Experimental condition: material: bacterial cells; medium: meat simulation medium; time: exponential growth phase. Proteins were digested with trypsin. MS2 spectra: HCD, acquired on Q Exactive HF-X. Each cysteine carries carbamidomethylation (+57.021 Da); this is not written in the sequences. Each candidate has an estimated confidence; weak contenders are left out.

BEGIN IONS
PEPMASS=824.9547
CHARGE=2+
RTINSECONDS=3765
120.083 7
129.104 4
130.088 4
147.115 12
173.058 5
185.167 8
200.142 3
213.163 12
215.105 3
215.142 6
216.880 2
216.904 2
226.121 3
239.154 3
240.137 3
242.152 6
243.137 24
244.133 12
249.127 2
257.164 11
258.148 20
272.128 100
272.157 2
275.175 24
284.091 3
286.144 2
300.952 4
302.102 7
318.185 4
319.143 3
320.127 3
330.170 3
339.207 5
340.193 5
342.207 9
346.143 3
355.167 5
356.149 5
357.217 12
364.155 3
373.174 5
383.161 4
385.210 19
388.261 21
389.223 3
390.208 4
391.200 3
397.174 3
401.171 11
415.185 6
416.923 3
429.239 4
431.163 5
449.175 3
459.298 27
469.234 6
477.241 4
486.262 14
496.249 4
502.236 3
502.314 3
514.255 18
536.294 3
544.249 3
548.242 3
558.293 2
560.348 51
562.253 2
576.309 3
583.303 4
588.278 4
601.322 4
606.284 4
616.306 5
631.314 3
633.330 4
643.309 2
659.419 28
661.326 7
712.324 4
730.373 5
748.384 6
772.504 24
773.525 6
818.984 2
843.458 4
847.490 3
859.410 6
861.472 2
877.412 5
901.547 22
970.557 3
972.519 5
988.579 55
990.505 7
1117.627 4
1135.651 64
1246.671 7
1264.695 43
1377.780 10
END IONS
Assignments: 147.115: y1 +K; 275.175: y2 +Q; 388.261: y3 +I; 459.298: y4 +A; 560.348: y5 +T; 659.419: y6 +V; 772.504: y7 +L; 901.547: y8 +E; 988.579: y9 +S; 1135.651: y10 +F; 1264.695: y11 +E; 1377.780: y12 +L; 173.058: b2 +GD; 272.128: b3 +V; 385.210: b4 +L; 514.255: b5 +E; 661.326: b6 +F; 877.412: b8 +SE; 129.104: y1-H2O; 130.088: y1-NH3; 257.164: y2-H2O; 258.148: y2-NH3; 496.249: b5-H2O; 244.133: a3; 357.217: a4; 486.262: a5; 633.330: a6; 185.167: int(VL-CO); 213.163: int(VL); 215.105: int(DV); 215.142: int(LE-CO); 242.152: int(IQ); 243.137: int(LE); 330.170: int(SEL); 342.207: int(VLE); 346.143: int(EFS-H2O); 364.155: int(EFS); 390.208: int(LEF); 429.239: int(SELV); 477.241: int(LEFS); 120.083: Imm-F
Likeliest peptide: GDVLEFSELVTAIQK
Estimated probability: 99%
Mass error: +13.9 ppm; Matched intensity: 76%; Cleavages seen: 13 of 14; Source protein: Probable DNA-directed RNA polymerase subunit delta (rpoE, A0AAW9JTI0)